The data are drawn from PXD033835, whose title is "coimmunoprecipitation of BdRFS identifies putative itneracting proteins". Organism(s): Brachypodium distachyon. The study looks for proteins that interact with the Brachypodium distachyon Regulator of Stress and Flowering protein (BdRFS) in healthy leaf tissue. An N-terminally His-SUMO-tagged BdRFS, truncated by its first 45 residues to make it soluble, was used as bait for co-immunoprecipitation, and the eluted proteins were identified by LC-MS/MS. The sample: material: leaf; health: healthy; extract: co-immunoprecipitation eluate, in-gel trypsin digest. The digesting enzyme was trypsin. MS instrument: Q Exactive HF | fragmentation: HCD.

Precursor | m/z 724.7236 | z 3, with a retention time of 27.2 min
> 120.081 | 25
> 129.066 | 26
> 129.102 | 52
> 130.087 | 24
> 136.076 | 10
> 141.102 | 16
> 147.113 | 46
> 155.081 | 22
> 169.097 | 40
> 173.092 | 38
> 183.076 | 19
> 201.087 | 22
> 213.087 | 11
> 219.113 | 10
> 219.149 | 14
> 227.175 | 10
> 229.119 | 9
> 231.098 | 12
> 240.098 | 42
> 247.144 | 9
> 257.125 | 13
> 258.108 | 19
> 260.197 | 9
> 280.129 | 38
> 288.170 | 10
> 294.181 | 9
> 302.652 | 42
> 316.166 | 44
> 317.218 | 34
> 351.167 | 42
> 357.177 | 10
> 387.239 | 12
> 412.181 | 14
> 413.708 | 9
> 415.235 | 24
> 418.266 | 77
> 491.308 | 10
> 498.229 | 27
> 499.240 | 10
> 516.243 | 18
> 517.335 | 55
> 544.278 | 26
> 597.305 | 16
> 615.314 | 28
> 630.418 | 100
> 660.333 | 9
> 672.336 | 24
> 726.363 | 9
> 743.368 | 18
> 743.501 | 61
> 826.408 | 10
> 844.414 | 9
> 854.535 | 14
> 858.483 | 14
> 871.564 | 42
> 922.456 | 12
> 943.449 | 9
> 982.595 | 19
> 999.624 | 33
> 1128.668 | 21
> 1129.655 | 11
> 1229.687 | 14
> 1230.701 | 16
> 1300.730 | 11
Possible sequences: {"EAPAFVEQATEQQILVTGIK": "firm"}
Formula: C97H158N24O32; Mass error: +0.7 ppm; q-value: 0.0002; Neutral mass: 2171.149 Da; Order not fixed by the main ion series: E1-A2, P3-F5, E7-A9
Explained peaks:
> 120.081 | 25 = F immonium
> 129.066 | 26 = ?
> 129.102 | 52 = y(1)-H2O
> 130.087 | 24 = y(1)-NH3
> 136.076 | 10 = ?
> 141.102 | 16 = internal AP-CO
> 147.113 | 46 = y(1)
> 155.081 | 22 = ?
> 169.097 | 40 = internal AP
> 173.092 | 38 = a(2)
> 183.076 | 19 = b(2)-H2O
> 201.087 | 22 = b(2)
> 213.087 | 11 = internal TE-H2O
> 219.113 | 10 = internal AF
> 219.149 | 14 = internal FV-CO
> 227.175 | 10 = internal IL
> 229.119 | 9 = internal VE
> 231.098 | 12 = internal TE
> 240.098 | 42 = internal EQ-H2O
> 247.144 | 9 = internal FV
> 257.125 | 13 = internal QQ
> 258.108 | 19 = internal EQ
> 260.197 | 9 = y(2)
> 280.129 | 38 = b(3)-H2O
> 288.170 | 10 = ?
> 294.181 | 9 = ?
> 302.652 | 42 = ?
> 316.166 | 44 = internal PAF
> 317.218 | 34 = y(3)
> 351.167 | 42 = b(4)-H2O
> 357.177 | 10 = internal VEQ
> 387.239 | 12 = ?
> 412.181 | 14 = ?
> 413.708 | 9 = ?
> 415.235 | 24 = internal PAFV
> 418.266 | 77 = y(4)
> 491.308 | 10 = y(9)-H2O^2
> 498.229 | 27 = b(5)-H2O
> 499.240 | 10 = ?
> 516.243 | 18 = b(5)
> 517.335 | 55 = y(5)
> 544.278 | 26 = internal PAFVE
> 597.305 | 16 = b(6)-H2O
> 615.314 | 28 = b(6)
> 630.418 | 100 = y(6)
> 660.333 | 9 = ?
> 672.336 | 24 = internal PAFVEQ
> 726.363 | 9 = ?
> 743.368 | 18 = ?
> 743.501 | 61 = y(7)
> 826.408 | 10 = ?
> 844.414 | 9 = ?
> 854.535 | 14 = y(8)-NH3
> 858.483 | 14 = ?
> 871.564 | 42 = y(8)
> 922.456 | 12 = ?
> 943.449 | 9 = b(9)
> 982.595 | 19 = y(9)-NH3
> 999.624 | 33 = y(9)
> 1128.668 | 21 = y(10)
> 1129.655 | 11 = ?
> 1229.687 | 14 = ?
> 1230.701 | 16 = ?
> 1300.730 | 11 = ?